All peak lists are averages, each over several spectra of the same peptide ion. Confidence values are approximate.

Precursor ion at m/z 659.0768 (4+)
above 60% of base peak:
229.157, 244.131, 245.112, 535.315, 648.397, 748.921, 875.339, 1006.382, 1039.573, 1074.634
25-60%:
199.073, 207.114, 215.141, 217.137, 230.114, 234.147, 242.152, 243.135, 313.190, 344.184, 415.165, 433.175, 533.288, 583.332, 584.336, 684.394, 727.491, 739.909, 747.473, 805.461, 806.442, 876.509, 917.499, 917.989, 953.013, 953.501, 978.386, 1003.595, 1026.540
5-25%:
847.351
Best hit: ESFSMFAAMLESLKYEVISTLSK with a sodium ion in place of a proton (+21.982 Da); the site is not settled [almost certain]
Source protein: Protein translocase subunit SecA (secA, P10408)
Labelled peaks:
- y2, 234.147
- y5, 535.315
- y6, 648.397
- y7, 747.473
- y8, 876.509
- y9, 1039.573
- y10(2+), 584.336
- y12(2+), 684.394
- y16(2+), 917.499
- y17(2+), 953.013
- y18(2+), 1026.540
- b2-H2O, 199.073
- b4-H2O, 433.175
- y16(2+) M+1, 917.989
- y17(2+) M+1, 953.501

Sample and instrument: Sample origin: Escherichia coli. The experiment used HCD for fragmentation.